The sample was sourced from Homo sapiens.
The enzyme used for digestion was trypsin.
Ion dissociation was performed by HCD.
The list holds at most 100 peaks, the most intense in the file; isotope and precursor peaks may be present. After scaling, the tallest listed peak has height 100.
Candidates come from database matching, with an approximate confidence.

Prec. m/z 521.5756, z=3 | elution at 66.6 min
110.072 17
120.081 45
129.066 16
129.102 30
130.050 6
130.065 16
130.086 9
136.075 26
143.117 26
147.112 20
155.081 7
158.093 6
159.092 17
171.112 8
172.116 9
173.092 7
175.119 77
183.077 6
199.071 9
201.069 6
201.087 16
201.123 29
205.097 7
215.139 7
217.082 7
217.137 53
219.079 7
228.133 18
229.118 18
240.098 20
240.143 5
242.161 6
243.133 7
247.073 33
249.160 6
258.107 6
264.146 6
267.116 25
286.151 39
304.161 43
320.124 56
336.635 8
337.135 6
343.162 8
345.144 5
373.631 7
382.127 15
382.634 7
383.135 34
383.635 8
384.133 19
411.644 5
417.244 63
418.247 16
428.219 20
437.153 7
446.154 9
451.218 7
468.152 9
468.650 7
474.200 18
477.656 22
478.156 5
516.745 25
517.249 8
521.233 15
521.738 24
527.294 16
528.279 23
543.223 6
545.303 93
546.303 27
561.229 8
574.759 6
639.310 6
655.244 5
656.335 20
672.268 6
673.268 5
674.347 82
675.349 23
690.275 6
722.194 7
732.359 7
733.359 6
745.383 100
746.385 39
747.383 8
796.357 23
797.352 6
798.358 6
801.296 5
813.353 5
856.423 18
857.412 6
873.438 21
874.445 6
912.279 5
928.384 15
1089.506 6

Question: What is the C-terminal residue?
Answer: Residue: arginine (R).

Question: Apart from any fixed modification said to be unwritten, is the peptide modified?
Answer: No, there is none to report.

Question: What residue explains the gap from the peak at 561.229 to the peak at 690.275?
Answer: It works out to 129.046, which fits glutamate (E) (residue mass 129.043).

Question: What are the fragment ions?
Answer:
* 175.119 = y1+
* 304.161 = y2+
* 417.244 = y3+
* 545.303 = y4+
* 674.347 = y5+
* 745.383 = y6+
* 873.438 = y7+
* 1089.506 = y9+
* 247.073 = b2+
* 474.200 = b4+
* 561.229 = b5+
* 690.275 = b6+
* 158.093 = y1-NH3+
* 286.151 = y2-H2O+
* 527.294 = y4-H2O+
* 528.279 = y4-NH3+
* 264.146 = y4-H2O++
* 656.335 = y5-H2O+
* 856.423 = y7-NH3+
* 428.219 = y7-H2O++
* 543.223 = b5-H2O+
* 672.268 = b6-H2O+
* 219.079 = a2+
* 173.092 = AE-CO internal
* 183.077 = AE-H2O internal
* 199.071 = SE-H2O internal
* 201.087 = AE internal
* 201.123 = DL-CO internal
* 215.139 = LE-CO internal
* 217.082 = SE internal
* 228.133 = LN internal
* 229.118 = DL internal
* 240.098 = EQ-H2O internal
* 243.133 = LE internal
* 258.107 = EQ internal
* 343.162 = DLN internal
* 418.247 = y3+ 13C
* 546.303 = y4+ 13C
* 675.349 = y5+ 13C
* 746.385 = y6+ 13C
* 747.383 = y6+ 13C2
* 874.445 = y7+ 13C

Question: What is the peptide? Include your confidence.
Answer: MDLNSEQAEQLER - 0.99

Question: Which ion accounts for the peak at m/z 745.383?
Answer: The ion y6+ gives the peak at m/z 745.383; it corresponds to the last 6 residues (AEQLER), charge 1+.